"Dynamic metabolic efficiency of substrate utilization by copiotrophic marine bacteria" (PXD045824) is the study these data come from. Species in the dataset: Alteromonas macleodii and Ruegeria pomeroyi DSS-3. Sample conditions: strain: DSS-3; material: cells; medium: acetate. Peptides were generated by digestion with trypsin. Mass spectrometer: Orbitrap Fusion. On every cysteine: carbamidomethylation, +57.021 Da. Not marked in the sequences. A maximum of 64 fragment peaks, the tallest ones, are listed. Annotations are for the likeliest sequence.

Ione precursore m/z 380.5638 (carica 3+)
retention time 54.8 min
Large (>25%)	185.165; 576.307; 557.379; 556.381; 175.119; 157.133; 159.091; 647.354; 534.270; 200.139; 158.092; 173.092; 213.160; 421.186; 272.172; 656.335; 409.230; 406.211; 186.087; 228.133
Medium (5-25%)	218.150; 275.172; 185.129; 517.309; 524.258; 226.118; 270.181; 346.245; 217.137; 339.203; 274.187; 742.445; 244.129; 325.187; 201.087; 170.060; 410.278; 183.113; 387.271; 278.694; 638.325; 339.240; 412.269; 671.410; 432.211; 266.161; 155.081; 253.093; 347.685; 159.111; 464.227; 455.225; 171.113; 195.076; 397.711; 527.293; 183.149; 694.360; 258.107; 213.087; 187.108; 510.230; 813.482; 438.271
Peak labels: 185.165 (a2) | 200.139 (y2-H2O) | 213.160 (b2) | 218.150 (y2) | 270.181 (y5-NH3 2+) | 278.694 (y5 2+) | 346.245 (y3) | 556.381 (y5) | 671.410 (y6) | 742.445 (y7) | 813.482 (y8)
Proposed sequence: VLNAADPLKAK
Conf.: 0.99
Next best: n/a
PTMs: none
Intensity explained: 22%
Protein match: type I site-specific deoxyribonuclease (hsdR, Q5LPW4)
Protein's organism: Ruegeria pomeroyi
Neutral mass: 1138.670 Da